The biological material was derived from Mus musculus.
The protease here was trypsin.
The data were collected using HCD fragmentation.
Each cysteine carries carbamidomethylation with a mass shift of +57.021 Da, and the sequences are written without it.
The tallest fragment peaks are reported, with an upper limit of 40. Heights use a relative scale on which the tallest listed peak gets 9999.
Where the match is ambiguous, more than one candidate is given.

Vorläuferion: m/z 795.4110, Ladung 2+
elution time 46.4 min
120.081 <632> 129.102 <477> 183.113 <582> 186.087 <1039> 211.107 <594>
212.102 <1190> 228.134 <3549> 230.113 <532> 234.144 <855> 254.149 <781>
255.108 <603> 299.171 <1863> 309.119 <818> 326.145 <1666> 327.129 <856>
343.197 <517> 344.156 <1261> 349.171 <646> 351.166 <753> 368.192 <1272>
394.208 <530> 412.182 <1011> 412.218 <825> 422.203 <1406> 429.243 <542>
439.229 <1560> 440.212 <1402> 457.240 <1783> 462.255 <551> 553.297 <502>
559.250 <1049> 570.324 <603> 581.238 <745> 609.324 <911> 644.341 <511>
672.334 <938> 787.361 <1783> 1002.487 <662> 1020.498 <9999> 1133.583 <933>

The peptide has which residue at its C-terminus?
K (lysine).

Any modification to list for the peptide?
No modification to report.

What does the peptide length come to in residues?
15 residues.

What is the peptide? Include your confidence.
LNASAIPEGQFIDSK
Certainty: 0.99

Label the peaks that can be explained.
{"120.081": "F immonium", "129.102": "y1-H2O+", "186.087": "int NA", "211.107": "b2-NH3+", "212.102": "int ASA-H2O", "228.134": "b2+", "230.113": "int ASA", "234.144": "y2+", "299.171": "b3+", "343.197": "int ASAI", "344.156": "int NASA", "349.171": "y3+", "368.192": "b4-H2O+", "412.182": "int PEGQ", "429.243": "a5+", "439.229": "b5-H2O+", "440.212": "b5-NH3+", "457.240": "b5+", "462.255": "y4+", "553.297": "b6-NH3+", "559.250": "int PEGQF", "570.324": "b6+", "609.324": "y5+", "672.334": "int PEGQFI", "1002.487": "y9-H2O+", "1020.498": "y9+", "1133.583": "y10+"}

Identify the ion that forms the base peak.
It is y9+ at m/z 1020.498: the last 9 residues (PEGQFIDSK), charge 1+.

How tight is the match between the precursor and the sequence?
Against the calculated m/z of 795.4121, the error is -1.4 ppm.